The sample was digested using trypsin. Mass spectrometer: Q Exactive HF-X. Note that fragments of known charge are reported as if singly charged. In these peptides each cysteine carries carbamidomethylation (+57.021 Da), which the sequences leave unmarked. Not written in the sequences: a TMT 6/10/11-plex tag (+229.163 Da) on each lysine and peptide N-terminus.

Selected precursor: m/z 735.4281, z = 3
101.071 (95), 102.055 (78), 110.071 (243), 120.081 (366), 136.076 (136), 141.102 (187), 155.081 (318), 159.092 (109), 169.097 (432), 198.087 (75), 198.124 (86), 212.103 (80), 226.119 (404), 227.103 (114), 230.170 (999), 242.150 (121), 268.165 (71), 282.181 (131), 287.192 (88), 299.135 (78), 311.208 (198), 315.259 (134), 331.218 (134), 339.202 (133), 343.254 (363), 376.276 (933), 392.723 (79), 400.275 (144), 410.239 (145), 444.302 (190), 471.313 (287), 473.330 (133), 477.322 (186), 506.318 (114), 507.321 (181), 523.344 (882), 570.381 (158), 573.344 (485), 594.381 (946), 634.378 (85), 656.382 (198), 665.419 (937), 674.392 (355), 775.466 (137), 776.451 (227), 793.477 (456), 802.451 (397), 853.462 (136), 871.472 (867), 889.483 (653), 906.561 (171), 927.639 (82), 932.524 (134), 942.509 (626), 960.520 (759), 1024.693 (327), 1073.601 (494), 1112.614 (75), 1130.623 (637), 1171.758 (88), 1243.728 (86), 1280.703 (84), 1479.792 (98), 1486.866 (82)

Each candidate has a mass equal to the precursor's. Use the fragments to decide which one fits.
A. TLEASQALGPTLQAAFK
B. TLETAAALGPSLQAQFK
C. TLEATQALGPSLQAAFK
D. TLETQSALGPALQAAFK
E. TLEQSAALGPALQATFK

The answer is D, TLETQSALGPALQAAFK.

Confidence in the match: very high
Ion assignments: {"101.071": "imm. Q", "102.055": "imm. E", "120.081": "imm. F", "141.102": "PA-CO internal", "155.081": "GP internal", "169.097": "PA internal", "226.119": "GPA internal", "230.170": "intact tag", "242.150": "LQ internal", "268.165": "LGP internal", "282.181": "PAL internal", "331.218": "b1", "339.202": "ALGP internal", "376.276": "y1", "410.239": "PALQ internal", "444.302": "b2", "506.318": "y2-NH3", "523.344": "y2", "573.344": "b3", "594.381": "y3", "656.382": "b4-H2O", "665.419": "y4", "674.392": "b4", "776.451": "y5-NH3", "793.477": "y5", "802.451": "b5", "871.472": "b6-H2O", "889.483": "b6", "906.561": "y6", "932.524": "a7", "942.509": "b7-H2O", "960.520": "b7", "1073.601": "b8", "1112.614": "b9-H2O", "1130.623": "b9", "1280.703": "b11-H2O"}